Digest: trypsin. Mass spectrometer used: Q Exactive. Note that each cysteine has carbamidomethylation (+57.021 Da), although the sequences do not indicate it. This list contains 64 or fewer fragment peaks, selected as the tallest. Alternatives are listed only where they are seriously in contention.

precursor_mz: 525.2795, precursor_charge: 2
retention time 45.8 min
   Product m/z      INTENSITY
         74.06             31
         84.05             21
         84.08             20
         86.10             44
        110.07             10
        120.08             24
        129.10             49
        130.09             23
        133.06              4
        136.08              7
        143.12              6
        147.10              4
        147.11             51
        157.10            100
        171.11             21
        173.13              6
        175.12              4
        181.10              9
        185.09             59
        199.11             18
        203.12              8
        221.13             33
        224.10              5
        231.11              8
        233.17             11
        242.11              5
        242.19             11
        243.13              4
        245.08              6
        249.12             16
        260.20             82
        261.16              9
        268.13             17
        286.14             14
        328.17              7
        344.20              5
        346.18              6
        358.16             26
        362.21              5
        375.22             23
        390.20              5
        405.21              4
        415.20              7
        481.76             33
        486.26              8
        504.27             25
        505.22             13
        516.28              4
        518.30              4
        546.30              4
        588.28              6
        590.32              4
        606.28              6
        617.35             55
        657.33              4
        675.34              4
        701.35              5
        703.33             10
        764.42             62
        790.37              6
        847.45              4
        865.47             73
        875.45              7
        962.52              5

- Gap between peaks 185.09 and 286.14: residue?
  A gap of 101.05 fits threonine (T), residue mass 101.05.

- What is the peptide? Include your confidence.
  SPTFLEDLK
Confidence: 0.99

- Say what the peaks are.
  * 74.06 = immonium T
* 84.05 = immonium E-H2O
* 84.08 = immonium K-NH3
* 86.10 = immonium L/I
* 120.08 = immonium F
* 129.10 = y(1)-H2O
* 130.09 = y(1)-NH3
* 147.11 = y(1)
* 157.10 = a(2)
* 171.11 = internal PT-CO
* 181.10 = internal PT-H2O
* 185.09 = b(2)
* 199.11 = internal PT
* 221.13 = internal TF-CO
* 231.11 = internal TF-H2O
* 233.17 = internal FL-CO
* 242.19 = y(2)-H2O
* 243.13 = internal LE
* 245.08 = internal ED
* 249.12 = internal TF
* 260.20 = y(2)
* 261.16 = internal FL
* 268.13 = b(3)-H2O
* 286.14 = b(3)
* 328.17 = internal PTF-H2O
* 344.20 = internal TFL-H2O
* 346.18 = internal PTF
* 358.16 = internal LED
* 362.21 = internal TFL
* 375.22 = y(3)
* 390.20 = internal FLE
* 415.20 = b(4)-H2O
* 481.76 = y(8)++
* 486.26 = y(4)-H2O
* 504.27 = y(4)
* 516.28 = precursor-H2O++
* 518.30 = a(5)
* 546.30 = b(5)
* 617.35 = y(5)
* 657.33 = b(6)-H2O
* 675.34 = b(6)
* 703.33 = internal PTFLED
* 764.42 = y(6)
* 790.37 = b(7)
* 847.45 = y(7)-H2O
* 865.47 = y(7)
* 962.52 = y(8)

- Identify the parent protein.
  Dehydrogenase FUB6 (FUG_LOCUS211466, A0A2H3GU77, Gibberella zeae), residues 216 to 224.

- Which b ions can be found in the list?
  b2, b3, b5, b6 and b7.